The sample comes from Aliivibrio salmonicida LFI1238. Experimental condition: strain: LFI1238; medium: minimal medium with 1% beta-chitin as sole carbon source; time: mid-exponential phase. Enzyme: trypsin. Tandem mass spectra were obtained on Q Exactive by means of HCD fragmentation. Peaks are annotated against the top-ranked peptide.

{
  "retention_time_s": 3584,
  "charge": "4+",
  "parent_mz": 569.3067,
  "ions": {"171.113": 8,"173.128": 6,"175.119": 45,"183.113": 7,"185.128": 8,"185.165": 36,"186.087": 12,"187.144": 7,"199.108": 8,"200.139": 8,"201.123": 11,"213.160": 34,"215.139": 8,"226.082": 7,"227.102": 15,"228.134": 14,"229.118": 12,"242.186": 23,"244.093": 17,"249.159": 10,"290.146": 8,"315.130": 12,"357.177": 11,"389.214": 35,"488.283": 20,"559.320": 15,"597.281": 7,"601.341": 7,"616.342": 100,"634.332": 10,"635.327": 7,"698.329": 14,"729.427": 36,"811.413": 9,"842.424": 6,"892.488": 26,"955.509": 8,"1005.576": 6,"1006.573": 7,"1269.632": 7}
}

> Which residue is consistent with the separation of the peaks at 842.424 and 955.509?
That is a gap of 113.085, so it matches leucine or isoleucine (L/I) (residue mass 113.084).

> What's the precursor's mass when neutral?
2273.198 Da, the result of (m/z minus 1.00728) times 4.

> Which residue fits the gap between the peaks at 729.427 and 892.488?
The gap amounts to 163.061; the matching residue is tyrosine (Y) at residue mass 163.063.

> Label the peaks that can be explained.
y1 +R 175.119
y2 +D 290.146
y3 +V 389.214
y4 +V 488.283
y5 +A 559.320
y6 +G 616.342
y7 +L 729.427
y8 +Y 892.488
y9 +L 1005.576
b2 +VL 213.160
b8 842.424
b9 +I 955.509
b12 +ANE 1269.632
a2 185.165
internal LG 171.113
internal IA 185.128
internal AN 186.087
internal NI-CO 200.139
internal VE-CO 201.123
internal NE-H2O 226.082
internal NI 228.134
internal VE 229.118
internal NE 244.093
internal ANE 315.130
internal NEL 357.177
y9 M+1 1006.573

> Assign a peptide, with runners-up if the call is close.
{"VLVEEASNIANELYLGAVVDR": 0.99}

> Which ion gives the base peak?
The ion y6 gives the peak at m/z 616.342; it corresponds to the last 6 residues (GAVVDR), charge 1+.

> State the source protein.
Succinate--CoA ligase [ADP-forming] subunit beta (sucC, B6EHV6), residues 96 to 116.

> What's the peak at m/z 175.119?
The ion at m/z 175.119 is y1, corresponding to the last residue (R), charge 1+.

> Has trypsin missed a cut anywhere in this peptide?
No missed sites.